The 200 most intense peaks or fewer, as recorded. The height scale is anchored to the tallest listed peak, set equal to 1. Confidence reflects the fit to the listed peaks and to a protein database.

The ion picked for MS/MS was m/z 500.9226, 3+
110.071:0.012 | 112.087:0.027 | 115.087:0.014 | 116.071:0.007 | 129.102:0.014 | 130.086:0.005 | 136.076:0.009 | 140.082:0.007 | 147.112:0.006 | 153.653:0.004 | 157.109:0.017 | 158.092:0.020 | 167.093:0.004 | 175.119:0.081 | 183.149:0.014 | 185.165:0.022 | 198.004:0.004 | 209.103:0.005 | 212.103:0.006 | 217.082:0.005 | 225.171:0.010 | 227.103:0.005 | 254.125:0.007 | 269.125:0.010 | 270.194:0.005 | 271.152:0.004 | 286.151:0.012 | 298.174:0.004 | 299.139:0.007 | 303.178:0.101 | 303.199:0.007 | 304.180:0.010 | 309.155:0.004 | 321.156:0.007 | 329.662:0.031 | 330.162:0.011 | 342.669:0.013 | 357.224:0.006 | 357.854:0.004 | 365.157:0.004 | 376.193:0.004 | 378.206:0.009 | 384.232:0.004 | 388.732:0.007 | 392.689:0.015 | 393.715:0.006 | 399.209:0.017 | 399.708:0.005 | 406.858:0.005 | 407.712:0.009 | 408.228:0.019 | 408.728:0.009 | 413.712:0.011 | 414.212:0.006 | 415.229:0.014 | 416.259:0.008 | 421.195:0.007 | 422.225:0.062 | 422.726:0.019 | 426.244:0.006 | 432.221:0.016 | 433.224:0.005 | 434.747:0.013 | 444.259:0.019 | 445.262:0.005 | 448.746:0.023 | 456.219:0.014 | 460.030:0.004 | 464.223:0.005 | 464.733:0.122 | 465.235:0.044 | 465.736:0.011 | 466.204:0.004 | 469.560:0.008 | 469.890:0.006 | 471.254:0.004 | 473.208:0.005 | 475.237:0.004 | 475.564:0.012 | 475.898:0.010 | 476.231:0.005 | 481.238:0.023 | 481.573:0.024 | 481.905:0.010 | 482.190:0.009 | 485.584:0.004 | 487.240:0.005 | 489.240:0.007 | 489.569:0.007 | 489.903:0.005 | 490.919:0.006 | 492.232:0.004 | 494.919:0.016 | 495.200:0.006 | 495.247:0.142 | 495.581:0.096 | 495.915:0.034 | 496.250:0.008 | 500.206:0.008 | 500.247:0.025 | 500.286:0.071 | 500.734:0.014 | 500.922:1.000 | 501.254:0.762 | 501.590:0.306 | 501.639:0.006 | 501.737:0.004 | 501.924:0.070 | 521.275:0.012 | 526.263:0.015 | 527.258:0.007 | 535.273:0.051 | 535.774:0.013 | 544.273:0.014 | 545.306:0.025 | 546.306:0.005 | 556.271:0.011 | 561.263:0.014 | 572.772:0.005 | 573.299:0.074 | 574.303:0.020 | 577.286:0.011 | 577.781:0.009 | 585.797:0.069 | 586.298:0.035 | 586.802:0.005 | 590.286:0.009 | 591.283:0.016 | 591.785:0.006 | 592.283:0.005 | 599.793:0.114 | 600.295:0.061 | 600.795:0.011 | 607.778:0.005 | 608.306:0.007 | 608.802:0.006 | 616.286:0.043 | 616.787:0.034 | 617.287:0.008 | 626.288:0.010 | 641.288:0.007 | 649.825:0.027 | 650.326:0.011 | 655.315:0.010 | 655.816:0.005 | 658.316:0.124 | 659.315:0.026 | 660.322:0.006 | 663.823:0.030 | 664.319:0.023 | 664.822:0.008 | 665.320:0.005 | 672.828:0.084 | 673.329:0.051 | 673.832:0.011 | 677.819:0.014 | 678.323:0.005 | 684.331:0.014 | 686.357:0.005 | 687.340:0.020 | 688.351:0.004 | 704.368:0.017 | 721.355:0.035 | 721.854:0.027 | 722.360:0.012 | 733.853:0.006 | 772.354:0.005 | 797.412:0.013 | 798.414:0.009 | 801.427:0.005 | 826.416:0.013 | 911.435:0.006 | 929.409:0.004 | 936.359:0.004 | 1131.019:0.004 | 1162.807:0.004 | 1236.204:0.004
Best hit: RLSSENRPEEQR
ID confidence: 0.99
Intensity explained: 79%
Cleavages seen: 11 of 11
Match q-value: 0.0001
Source protein: DNA-binding protein (GQ588_08075, A0A857DGZ2)
Residues: 353-364
Organism: Dehalobacter restrictus
Stretches of unproven order: none
Fragment annotation:
y1+	175.119
y2+	303.178
y3+	432.221
y4+	561.263
y5+	658.316
y5++	329.662
y6++	407.712
y7++	464.733
y9++	572.772
y10++	616.286
y11++	672.828
b2+	270.194
b3+	357.224
b4+	444.259
b5+	573.299
b6+	687.340
b7++	422.225
b9++	535.273
b10++	599.793
b11++	663.823
y1-H2O+	157.109
y1-NH3+	158.092
y2-NH3+	286.151
y3-H2O+	414.212
y5-NH3+	641.288
y7-NH3+	911.435
y7-NH3++	456.219
y10-NH3++	607.778
b4-H2O+	426.244
b5-NH3+	556.271
b7-NH3+	826.416
b7-NH3++	413.712
b9-H2O++	526.263
b10-NH3++	591.283
b11-NH3++	655.315
a4+	416.259
a5+	545.306
precursor-H2O+++	494.919
precursor-NH3+++	495.247
precursor+++	500.922
internal SE	217.082
internal PE	227.103
internal NR	271.152
imm R-NH3	112.087
y2+ isotope	304.180
y5++ isotope	330.162
b7++ isotope	422.726
y3+ isotope	433.224
b4+ isotope	445.262
y7++ isotope	465.235
y7++ 2nd isotope	465.736
precursor-NH3+++ isotope	495.581
precursor-NH3+++ 2nd isotope	495.915
precursor-NH3+++ 3rd isotope	496.250
precursor+++ isotope	501.254
precursor+++ 2nd isotope	501.590
precursor+++ 3rd isotope	501.924
b9++ isotope	535.774
a5+ isotope	546.306
b5+ isotope	574.303
b10-NH3++ isotope	591.785
b10-NH3++ 2nd isotope	592.283
b10++ isotope	600.295
b10++ 2nd isotope	600.795
y10++ isotope	616.787
y10++ 2nd isotope	617.287
b11-NH3++ isotope	655.816
y5+ isotope	659.315
y5+ 2nd isotope	660.322
b11++ isotope	664.319
b11++ 2nd isotope	664.822
b11++ 3rd isotope	665.320
y11++ isotope	673.329
y11++ 2nd isotope	673.832

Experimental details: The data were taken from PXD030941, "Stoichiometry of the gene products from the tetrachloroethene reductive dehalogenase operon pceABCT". The biological material was derived from Dehalobacter restrictus. The peptides result from digestion with trypsin. Instrument: Orbitrap Exploris 480; fragmentation: HCD.